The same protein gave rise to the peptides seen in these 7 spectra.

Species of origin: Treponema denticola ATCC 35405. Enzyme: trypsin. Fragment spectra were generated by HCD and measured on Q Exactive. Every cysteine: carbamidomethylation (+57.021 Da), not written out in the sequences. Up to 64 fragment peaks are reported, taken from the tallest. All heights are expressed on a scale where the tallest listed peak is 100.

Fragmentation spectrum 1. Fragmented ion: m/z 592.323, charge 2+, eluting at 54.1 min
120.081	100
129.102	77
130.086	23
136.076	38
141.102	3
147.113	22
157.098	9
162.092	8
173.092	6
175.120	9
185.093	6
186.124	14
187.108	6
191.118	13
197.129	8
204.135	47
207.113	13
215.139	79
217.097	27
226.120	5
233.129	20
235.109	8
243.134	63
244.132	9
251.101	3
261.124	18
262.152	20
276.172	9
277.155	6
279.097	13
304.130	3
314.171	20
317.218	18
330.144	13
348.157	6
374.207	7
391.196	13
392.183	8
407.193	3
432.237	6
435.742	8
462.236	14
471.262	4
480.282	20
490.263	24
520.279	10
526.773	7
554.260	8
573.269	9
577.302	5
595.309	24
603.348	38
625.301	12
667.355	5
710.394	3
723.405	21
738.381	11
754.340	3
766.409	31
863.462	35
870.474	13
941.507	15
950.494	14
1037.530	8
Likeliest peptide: LEAFKDYLGK
P(correct): 99%
Lower-ranked matches: none in contention
Labelled peaks:
120.081	100	imm F
129.102	77	y1-H2O
130.086	23	y1-NH3
136.076	38	imm Y
141.102	3	none
147.113	22	y1
157.098	9	none
162.092	8	none
173.092	6	none
175.120	9	none
185.093	6	none
186.124	14	y2-H2O
187.108	6	y2-NH3
191.118	13	none
197.129	8	none
204.135	47	y2
207.113	13	none
215.139	79	a2
217.097	27	none
226.120	5	none
233.129	20	none
235.109	8	none
243.134	63	b2
244.132	9	int(KD)
251.101	3	int(DY-CO)
261.124	18	none
262.152	20	none
276.172	9	int(FK)
277.155	6	int(YL)
279.097	13	int(DY)
304.130	3	none
314.171	20	b3
317.218	18	y3
330.144	13	int(EAF-H2O)
348.157	6	int(EAF)
374.207	7	none
391.196	13	none
392.183	8	int(DYL)
407.193	3	int(KDY)
432.237	6	none
435.742	8	y7²⁺
462.236	14	int(AFKD)
471.262	4	y8²⁺
480.282	20	y4
490.263	24	none
520.279	10	int(KDYL)
526.773	7	y9-H2O²⁺
554.260	8	int(FKDY)
573.269	9	none
577.302	5	y5-H2O
595.309	24	y5
603.348	38	none
625.301	12	none
667.355	5	none
710.394	3	none
723.405	21	y6
738.381	11	none
754.340	3	none
766.409	31	none
863.462	35	none
870.474	13	y7
941.507	15	y8
950.494	14	none
1037.530	8	b9
Probable second peptide in the scan: FSSPYLVESR/2 at m/z 592.80, with 175.12: y1, 235.11: b2, 262.15: y2, 391.20: y3, 490.26: y4, 603.35: y5, 766.41: y6, 863.46: y7, 950.49: y8

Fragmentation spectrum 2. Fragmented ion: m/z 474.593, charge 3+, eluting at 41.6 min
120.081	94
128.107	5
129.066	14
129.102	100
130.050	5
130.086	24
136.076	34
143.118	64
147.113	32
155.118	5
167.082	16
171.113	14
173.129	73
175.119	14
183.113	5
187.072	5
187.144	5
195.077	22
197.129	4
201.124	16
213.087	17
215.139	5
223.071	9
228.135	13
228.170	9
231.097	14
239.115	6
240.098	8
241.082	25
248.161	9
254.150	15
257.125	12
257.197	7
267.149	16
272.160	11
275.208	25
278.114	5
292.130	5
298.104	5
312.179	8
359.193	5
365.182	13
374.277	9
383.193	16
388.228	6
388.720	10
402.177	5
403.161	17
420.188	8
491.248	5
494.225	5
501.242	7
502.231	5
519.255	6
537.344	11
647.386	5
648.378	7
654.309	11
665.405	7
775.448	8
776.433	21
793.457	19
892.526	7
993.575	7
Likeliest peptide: EEGITVQQYVKK
P(correct): 99%
Lower-ranked matches: none in contention
Labelled peaks:
120.081	94	none
128.107	5	none
129.066	14	none
129.102	100	y1-H2O
130.050	5	none
130.086	24	y1-NH3
136.076	34	imm Y
143.118	64	none
147.113	32	y1
155.118	5	none
167.082	16	none
171.113	14	none
173.129	73	none
175.119	14	none
183.113	5	none
187.072	5	none
187.144	5	none
195.077	22	none
197.129	4	none
201.124	16	none
213.087	17	none
215.139	5	none
223.071	9	none
228.135	13	none
228.170	9	none
231.097	14	a2
239.115	6	none
240.098	8	none
241.082	25	b2-H2O
248.161	9	none
254.150	15	int(GIT-H2O)
257.125	12	none
257.197	7	y2-H2O
267.149	16	none
272.160	11	int(GIT)
275.208	25	y2
278.114	5	none
292.130	5	none
298.104	5	b3-H2O
312.179	8	none
359.193	5	none
365.182	13	none
374.277	9	y3
383.193	16	none
388.228	6	none
388.720	10	y6-NH3²⁺
402.177	5	none
403.161	17	none
420.188	8	int(QQY)
491.248	5	none
494.225	5	none
501.242	7	none
502.231	5	none
519.255	6	int(VQQY)
537.344	11	y4
647.386	5	none
648.378	7	y5-NH3
654.309	11	none
665.405	7	y5
775.448	8	none
776.433	21	y6-NH3
793.457	19	y6
892.526	7	y7
993.575	7	y8

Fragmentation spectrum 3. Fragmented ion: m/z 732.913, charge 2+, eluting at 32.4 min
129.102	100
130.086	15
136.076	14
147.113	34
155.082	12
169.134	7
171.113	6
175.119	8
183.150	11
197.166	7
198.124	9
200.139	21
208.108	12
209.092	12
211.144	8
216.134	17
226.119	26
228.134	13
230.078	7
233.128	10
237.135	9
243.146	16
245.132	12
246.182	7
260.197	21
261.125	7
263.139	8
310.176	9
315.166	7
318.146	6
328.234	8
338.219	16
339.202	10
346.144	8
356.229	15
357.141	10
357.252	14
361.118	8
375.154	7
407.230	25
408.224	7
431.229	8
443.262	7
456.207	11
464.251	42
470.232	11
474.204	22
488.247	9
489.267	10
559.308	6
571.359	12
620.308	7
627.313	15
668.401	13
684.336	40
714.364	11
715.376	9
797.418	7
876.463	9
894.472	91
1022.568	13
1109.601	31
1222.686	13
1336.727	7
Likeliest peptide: KNISKPIGYGPYK
P(correct): 99%
Lower-ranked matches: none in contention
Labelled peaks:
129.102	100	y1-H2O
130.086	15	y1-NH3
136.076	14	imm Y
147.113	34	y1
155.082	12	int(GP)
169.134	7	none
171.113	6	int(IG)
175.119	8	none
183.150	11	int(PI-CO)
197.166	7	none
198.124	9	int(SK-H2O)
200.139	21	int(NI-CO)
208.108	12	none
209.092	12	none
211.144	8	int(PI)
216.134	17	int(SK)
226.119	26	b2-NH3
228.134	13	int(NI)
230.078	7	none
233.128	10	int(PY-CO)
237.135	9	none
243.146	16	b2
245.132	12	none
246.182	7	none
260.197	21	none
261.125	7	int(PY)
263.139	8	none
310.176	9	y2
315.166	7	int(NIS)
318.146	6	int(YGP)
328.234	8	a3
338.219	16	b3-H2O
339.202	10	b3-NH3
346.144	8	none
356.229	15	b3
357.141	10	none
357.252	14	none
361.118	8	none
375.154	7	none
407.230	25	y3
408.224	7	none
431.229	8	int(PIGY)
443.262	7	b4
456.207	11	none
464.251	42	y4
470.232	11	none
474.204	22	none
488.247	9	int(PIGYG)
489.267	10	none
559.308	6	none
571.359	12	b5
620.308	7	none
627.313	15	y5
668.401	13	none
684.336	40	y6
714.364	11	none
715.376	9	none
797.418	7	y7
876.463	9	none
894.472	91	y8
1022.568	13	y9
1109.601	31	y10
1222.686	13	y11
1336.727	7	y12

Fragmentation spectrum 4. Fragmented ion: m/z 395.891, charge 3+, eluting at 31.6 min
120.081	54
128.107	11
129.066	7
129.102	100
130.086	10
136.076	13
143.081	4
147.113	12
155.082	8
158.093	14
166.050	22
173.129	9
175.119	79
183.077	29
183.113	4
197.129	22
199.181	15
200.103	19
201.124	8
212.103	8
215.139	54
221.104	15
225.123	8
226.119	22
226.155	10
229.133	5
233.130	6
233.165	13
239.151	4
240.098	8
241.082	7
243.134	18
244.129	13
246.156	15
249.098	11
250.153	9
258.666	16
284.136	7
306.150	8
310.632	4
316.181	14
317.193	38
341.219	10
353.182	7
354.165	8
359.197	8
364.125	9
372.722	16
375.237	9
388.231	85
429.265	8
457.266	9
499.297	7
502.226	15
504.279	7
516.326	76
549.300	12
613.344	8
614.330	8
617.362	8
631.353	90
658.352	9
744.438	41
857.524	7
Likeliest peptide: AQELLDKAAAR
P(correct): 99%
Lower-ranked matches: none in contention
Labelled peaks:
120.081	54	none
128.107	11	none
129.066	7	none
129.102	100	none
130.086	10	none
136.076	13	none
143.081	4	int(AA)
147.113	12	none
155.082	8	none
158.093	14	y1-NH3
166.050	22	none
173.129	9	none
175.119	79	y1
183.077	29	b2-NH3
183.113	4	none
197.129	22	none
199.181	15	none
200.103	19	b2
201.124	8	none
212.103	8	none
215.139	54	int(EL-CO)
221.104	15	none
225.123	8	int(EL-H2O)
226.119	22	none
226.155	10	none
229.133	5	y2-NH3
233.130	6	none
233.165	13	none
239.151	4	none
240.098	8	none
241.082	7	none
243.134	18	int(EL)
244.129	13	int(DK)
246.156	15	y2
249.098	11	none
250.153	9	y5-NH3²⁺
258.666	16	y5²⁺
284.136	7	none
306.150	8	none
310.632	4	none
316.181	14	y6²⁺
317.193	38	y3
341.219	10	none
353.182	7	none
354.165	8	none
359.197	8	none
364.125	9	none
372.722	16	y7²⁺
375.237	9	none
388.231	85	y4
429.265	8	y8²⁺
457.266	9	none
499.297	7	y5-NH3
502.226	15	none
504.279	7	none
516.326	76	y5
549.300	12	y10-NH3²⁺
613.344	8	y6-H2O
614.330	8	y6-NH3
617.362	8	none
631.353	90	y6
658.352	9	none
744.438	41	y7
857.524	7	y8

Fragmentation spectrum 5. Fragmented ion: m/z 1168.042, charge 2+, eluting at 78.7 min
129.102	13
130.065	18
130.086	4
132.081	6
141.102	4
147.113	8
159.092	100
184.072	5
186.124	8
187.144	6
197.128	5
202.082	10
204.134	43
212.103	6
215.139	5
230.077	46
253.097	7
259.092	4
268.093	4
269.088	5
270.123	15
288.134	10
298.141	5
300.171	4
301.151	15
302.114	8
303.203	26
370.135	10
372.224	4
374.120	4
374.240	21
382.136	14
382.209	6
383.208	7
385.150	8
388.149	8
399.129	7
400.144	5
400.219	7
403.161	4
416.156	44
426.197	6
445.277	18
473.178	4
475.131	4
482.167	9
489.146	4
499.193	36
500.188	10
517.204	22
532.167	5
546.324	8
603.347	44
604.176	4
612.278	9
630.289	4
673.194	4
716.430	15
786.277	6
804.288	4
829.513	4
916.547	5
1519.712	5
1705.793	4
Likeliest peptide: NDWTLWDDDEESLIGTAAVGK
P(correct): 99%
Lower-ranked matches: none in contention
Labelled peaks:
129.102	13	y1-H2O
130.065	18	none
130.086	4	y1-NH3
132.081	6	none
141.102	4	none
147.113	8	y1
159.092	100	imm W
184.072	5	none
186.124	8	y2-H2O
187.144	6	int(TL-CO)
197.128	5	int(TL-H2O)
202.082	10	a2
204.134	43	y2
212.103	6	none
215.139	5	int(TL)
230.077	46	b2
253.097	7	none
259.092	4	int(EE)
268.093	4	none
269.088	5	none
270.123	15	int(WT-H2O)
288.134	10	int(WT)
298.141	5	none
300.171	4	int(LW)
301.151	15	int(GTAA)
302.114	8	int(DW)
303.203	26	y3
370.135	10	none
372.224	4	none
374.120	4	int(DEE)
374.240	21	y4
382.136	14	none
382.209	6	none
383.208	7	none
385.150	8	int(DWT-H2O)
388.149	8	none
399.129	7	b3-NH3
400.144	5	none
400.219	7	none
403.161	4	int(DWT)
416.156	44	b3
426.197	6	none
445.277	18	y5
473.178	4	none
475.131	4	int(DDDE)
482.167	9	none
489.146	4	int(DDEE)
499.193	36	b4-H2O
500.188	10	none
517.204	22	b4
532.167	5	int(WDDD)
546.324	8	y6
603.347	44	y7
604.176	4	none
612.278	9	b5-H2O
630.289	4	b5
673.194	4	none
716.430	15	y8
786.277	6	none
804.288	4	none
829.513	4	y9
916.547	5	y10
1519.712	5	y15
1705.793	4	y16

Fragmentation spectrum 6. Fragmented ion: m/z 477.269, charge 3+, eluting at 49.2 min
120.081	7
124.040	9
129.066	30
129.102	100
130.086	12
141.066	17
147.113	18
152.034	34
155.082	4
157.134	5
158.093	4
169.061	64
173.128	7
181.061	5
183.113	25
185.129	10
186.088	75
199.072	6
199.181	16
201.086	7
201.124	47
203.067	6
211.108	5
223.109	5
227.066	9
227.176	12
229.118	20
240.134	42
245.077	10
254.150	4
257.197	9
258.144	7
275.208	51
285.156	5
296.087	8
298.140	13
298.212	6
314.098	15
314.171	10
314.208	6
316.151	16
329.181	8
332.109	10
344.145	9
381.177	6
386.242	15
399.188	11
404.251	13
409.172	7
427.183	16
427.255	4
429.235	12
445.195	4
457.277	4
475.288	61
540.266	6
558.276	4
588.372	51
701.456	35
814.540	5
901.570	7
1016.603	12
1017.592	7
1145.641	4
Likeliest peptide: GQVEDSLLIAEKK
P(correct): 99%
Lower-ranked matches: none in contention
Labelled peaks:
120.081	7	none
124.040	9	none
129.066	30	none
129.102	100	y1-H2O
130.086	12	y1-NH3
141.066	17	none
147.113	18	y1
152.034	34	none
155.082	4	none
157.134	5	int(IA-CO)
158.093	4	a2
169.061	64	b2-NH3
173.128	7	int(SL-CO)
181.061	5	none
183.113	25	int(SL-H2O)
185.129	10	int(IA)
186.088	75	b2
199.072	6	none
199.181	16	int(LL-CO)
201.086	7	int(AE)
201.124	47	int(SL)
203.067	6	int(DS)
211.108	5	int(VE-H2O)
223.109	5	none
227.066	9	int(ED-H2O)
227.176	12	int(LL)
229.118	20	int(VE)
240.134	42	int(EK-H2O)
245.077	10	int(ED)
254.150	4	none
257.197	9	y2-H2O
258.144	7	int(EK)
275.208	51	y2
285.156	5	b3
296.087	8	none
298.140	13	int(DSL-H2O)
298.212	6	int(LIA)
314.098	15	int(EDS-H2O)
314.171	10	int(IAE)
314.208	6	int(SLL)
316.151	16	int(DSL)
329.181	8	int(AEK)
332.109	10	int(EDS)
344.145	9	int(VED)
381.177	6	none
386.242	15	y3-H2O
399.188	11	none
404.251	13	y3
409.172	7	none
427.183	16	none
427.255	4	int(LIAE)
429.235	12	int(DSLL)
445.195	4	int(EDSL)
457.277	4	y4-H2O
475.288	61	y4
540.266	6	none
558.276	4	none
588.372	51	y5
701.456	35	y6
814.540	5	y7
901.570	7	y8
1016.603	12	y9
1017.592	7	none
1145.641	4	y10

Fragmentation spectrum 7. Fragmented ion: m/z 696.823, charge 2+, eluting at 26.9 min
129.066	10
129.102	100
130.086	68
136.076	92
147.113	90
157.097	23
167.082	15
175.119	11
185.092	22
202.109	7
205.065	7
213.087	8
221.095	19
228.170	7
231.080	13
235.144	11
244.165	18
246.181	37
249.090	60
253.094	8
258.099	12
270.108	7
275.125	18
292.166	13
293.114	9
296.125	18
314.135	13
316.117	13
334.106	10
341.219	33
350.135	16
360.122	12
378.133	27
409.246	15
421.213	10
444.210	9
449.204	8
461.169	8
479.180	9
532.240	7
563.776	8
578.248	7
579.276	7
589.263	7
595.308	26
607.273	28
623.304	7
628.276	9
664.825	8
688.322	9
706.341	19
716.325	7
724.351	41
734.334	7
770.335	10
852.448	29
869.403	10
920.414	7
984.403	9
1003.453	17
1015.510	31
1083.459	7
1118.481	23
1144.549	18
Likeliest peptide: M(ox)TEYKEGEYVK
P(correct): 99%
Lower-ranked matches: none in contention
Labelled peaks:
129.066	10	none
129.102	100	y1-H2O
130.086	68	y1-NH3
136.076	92	imm Y
147.113	90	y1
157.097	23	none
167.082	15	none
175.119	11	none
185.092	22	b2-CH4SO
202.109	7	none
205.065	7	none
213.087	8	none
221.095	19	a2
228.170	7	y2-H2O
231.080	13	b2-H2O
235.144	11	none
244.165	18	none
246.181	37	y2
249.090	60	b2
253.094	8	none
258.099	12	none
270.108	7	none
275.125	18	none
292.166	13	int(YK)
293.114	9	int(EY)
296.125	18	none
314.135	13	b3-CH4SO
316.117	13	none
334.106	10	none
341.219	33	none
350.135	16	a3
360.122	12	b3-H2O
378.133	27	b3
409.246	15	y3
421.213	10	none
444.210	9	int(KEGE)
449.204	8	int(GEYV)
461.169	8	none
479.180	9	int(EGEY)
532.240	7	none
563.776	8	y9-H2O²⁺
578.248	7	none
579.276	7	none
589.263	7	none
595.308	26	y5
607.273	28	none
623.304	7	y10²⁺
628.276	9	none
664.825	8	parent-CH4SO²⁺
688.322	9	none
706.341	19	y6-H2O
716.325	7	none
724.351	41	y6
734.334	7	b6-CH4SO
770.335	10	none
852.448	29	y7
869.403	10	none
920.414	7	none
984.403	9	b8
1003.453	17	none
1015.510	31	y8
1083.459	7	b9-CH4SO
1118.481	23	none
1144.549	18	y9

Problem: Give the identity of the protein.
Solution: Peptide ABC transporter, peptide-binding protein OppA (oppA, Q73NT1).

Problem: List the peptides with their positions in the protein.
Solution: GQVEDSLLIAEKK (74-86), EEGITVQQYVKK (186-197), KNISKPIGYGPYK (197-209), MTEYKEGEYVK (210-220), LEAFKDYLGK (221-230), NDWTLWDDDEESLIGTAAVGK (336-356), AQELLDKAAAR (382-392).

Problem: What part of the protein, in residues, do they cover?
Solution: A total of 90 of 591 residues (15%).